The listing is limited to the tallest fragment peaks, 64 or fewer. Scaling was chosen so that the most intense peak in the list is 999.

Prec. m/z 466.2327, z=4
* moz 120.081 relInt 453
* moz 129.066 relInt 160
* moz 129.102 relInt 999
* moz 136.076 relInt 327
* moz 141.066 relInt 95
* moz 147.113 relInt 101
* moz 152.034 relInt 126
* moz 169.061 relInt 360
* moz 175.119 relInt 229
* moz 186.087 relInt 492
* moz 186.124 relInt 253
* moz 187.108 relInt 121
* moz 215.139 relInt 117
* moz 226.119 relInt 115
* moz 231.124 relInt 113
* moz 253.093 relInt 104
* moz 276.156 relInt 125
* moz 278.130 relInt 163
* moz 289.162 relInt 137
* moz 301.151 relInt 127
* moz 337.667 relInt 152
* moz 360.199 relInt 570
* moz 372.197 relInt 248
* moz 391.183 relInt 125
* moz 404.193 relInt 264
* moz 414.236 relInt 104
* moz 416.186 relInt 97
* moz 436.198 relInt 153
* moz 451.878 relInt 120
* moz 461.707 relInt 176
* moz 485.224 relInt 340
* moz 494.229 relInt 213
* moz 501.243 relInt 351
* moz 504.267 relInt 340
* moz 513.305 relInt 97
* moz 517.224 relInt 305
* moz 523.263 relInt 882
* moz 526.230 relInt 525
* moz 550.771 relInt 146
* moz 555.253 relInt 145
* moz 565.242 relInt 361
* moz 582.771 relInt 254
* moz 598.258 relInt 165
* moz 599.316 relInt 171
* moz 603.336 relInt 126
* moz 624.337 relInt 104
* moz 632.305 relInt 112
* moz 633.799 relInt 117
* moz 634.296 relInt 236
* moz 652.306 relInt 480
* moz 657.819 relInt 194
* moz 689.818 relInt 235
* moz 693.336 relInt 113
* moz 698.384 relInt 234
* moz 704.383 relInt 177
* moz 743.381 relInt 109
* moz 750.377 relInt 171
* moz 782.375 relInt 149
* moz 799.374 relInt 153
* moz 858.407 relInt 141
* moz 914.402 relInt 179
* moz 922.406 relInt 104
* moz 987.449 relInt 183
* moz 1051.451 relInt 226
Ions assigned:
175.119: y1
436.198: y3
565.242: y4
693.336: y5
404.193: y6(2+)
922.406: y7
461.707: y7(2+)
1051.451: y8
526.230: y8(2+)
582.771: y9(2+)
632.305: y10(2+)
689.818: y11(2+)
782.375: y13(2+)
186.087: b2
599.316: b6
698.384: b7
372.197: y3-CH4SO
501.243: y4-CH4SO
743.381: y6-CH4SO
858.407: y7-CH4SO
987.449: y8-CH4SO
494.229: y8-CH4SO(2+)
517.224: y8-H2O(2+)
550.771: y9-CH4SO(2+)
657.819: y11-CH4SO(2+)
750.377: y13-CH4SO(2+)
169.061: b2-NH3
301.151: int(GKD)
414.236: int(IGKD)
Match: GQIGKDVIEDNKENM(+15.99)R - 99%
Modified residues: oxidation on M15
Chemical formula: C75H128N24O29S
Monoisotopic mass: 1860.9000 Da
Matched intensity: 44%

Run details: In terms of species, the sample is from Borreliella burgdorferi. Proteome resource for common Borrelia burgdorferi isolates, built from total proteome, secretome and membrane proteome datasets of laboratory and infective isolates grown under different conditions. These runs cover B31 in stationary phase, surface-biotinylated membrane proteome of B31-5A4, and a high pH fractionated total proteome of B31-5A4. Experimental condition: run type: fraction series; strain: B31-5A4; extract: total proteome, high pH reversed-phase fractionation; fraction: fraction 9.